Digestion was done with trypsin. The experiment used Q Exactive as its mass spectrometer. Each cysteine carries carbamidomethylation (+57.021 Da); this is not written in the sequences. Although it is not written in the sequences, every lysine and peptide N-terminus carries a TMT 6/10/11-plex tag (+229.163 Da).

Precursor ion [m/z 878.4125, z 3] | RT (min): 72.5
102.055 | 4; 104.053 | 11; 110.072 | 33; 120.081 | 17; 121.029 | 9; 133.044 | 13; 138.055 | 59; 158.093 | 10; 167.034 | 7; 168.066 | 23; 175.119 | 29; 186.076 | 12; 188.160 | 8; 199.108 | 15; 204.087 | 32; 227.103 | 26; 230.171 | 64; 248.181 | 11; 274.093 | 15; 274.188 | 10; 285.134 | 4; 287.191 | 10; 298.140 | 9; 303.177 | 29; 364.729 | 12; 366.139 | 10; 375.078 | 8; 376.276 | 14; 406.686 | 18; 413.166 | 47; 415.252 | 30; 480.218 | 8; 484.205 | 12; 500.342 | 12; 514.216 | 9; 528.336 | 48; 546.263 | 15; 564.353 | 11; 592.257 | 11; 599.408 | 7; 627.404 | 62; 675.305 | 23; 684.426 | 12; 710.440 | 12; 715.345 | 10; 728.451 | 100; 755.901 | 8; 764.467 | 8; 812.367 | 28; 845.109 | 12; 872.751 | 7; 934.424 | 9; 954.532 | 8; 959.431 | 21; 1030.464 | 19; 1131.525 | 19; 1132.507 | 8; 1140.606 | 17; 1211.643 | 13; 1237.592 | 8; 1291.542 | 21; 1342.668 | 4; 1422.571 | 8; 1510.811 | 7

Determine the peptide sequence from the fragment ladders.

The neutral mass is 2632.216 Da for the 3+ precursor at m/z 878.4125.

y series, C-terminal end first, starting from the mass of water plus a proton (19.018):
y1 175.119: +156.101 = R
y2 303.177: +128.058 = Q
y4 546.263: +243.086 = a gap (could be D + Q, or E + N, or G + W, in either order)
y5 675.305: +129.042 = E
y6 812.367: +137.062 = H
y7 959.431: +147.064 = F
y8 1030.464: +71.033 = A
y9 1131.525: +101.061 = T
y10 1291.542: +160.017 = C(+57.02)
y11 1422.571: +131.029 = M
Interval from the last y ion to the full peptide (MH+): 1210.65 = an unresolved gap

From the N-terminus, the b series, with one proton (1.007) as its origin:
b1 287.191: +286.184 = G with the terminal +229.16
b2 415.252: +128.061 = Q
b3 528.336: +113.084 = L/I
b4 627.404: +99.068 = V
b5 728.451: +101.047 = T
b7 954.532: +226.081 = a gap (could be E + P, in either order)
b? 1140.606: +186.074 = a gap (could be W, or A + D, or E + G, in either order)
b? 1211.643: +71.037 = A
b? 1342.668: +131.025 = M

Putting the steps together: GQLVT(226.081 Da)(186.074 Da)AMCTAFHE(243.086 Da)QR. This is not a full sequence. L stands for leucine or isoleucine, which have the same mass.

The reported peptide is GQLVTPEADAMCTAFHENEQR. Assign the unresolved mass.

226.081 Da is PE, whose residues add up to 226.095.
186.074 Da is AD, whose residues add up to 186.064.
243.086 Da is NE, whose residues add up to 243.086.
Whole peptide: calculated 2632.221 Da, measured 2632.216.

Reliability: 99%
What each peak is: 728.451 is b5, 230.171 is tag ion, 627.404 is b4, 528.336 is b3, 413.166 is int. PEAD, 110.072 is immonium H, 415.252 is b2, 303.177 is y2, 175.119 is y1, 812.367 is y6, 227.103 is int. PE, 675.305 is y5, 1291.542 is y10, 959.431 is y7, 1131.525 is y9, 1030.464 is y8, 406.686 is y6++, 1140.606 is b9, 120.081 is immonium F, 199.108 is int. TP, 546.263 is y4, 133.044 is immonium C(cam), 1211.643 is b10, 500.342 is a3, 484.205 is int. PEADA, 710.440 is b5-H2O, 104.053 is immonium M, 287.191 is b1, 158.093 is y1-NH3, 298.140 is int. PEA, 480.218 is y7++, 954.532 is b7, 1422.571 is y11, 599.408 is a4, 872.751 is prec-NH3+++, 102.055 is immonium E, 1342.668 is b11, 285.134 is int. FH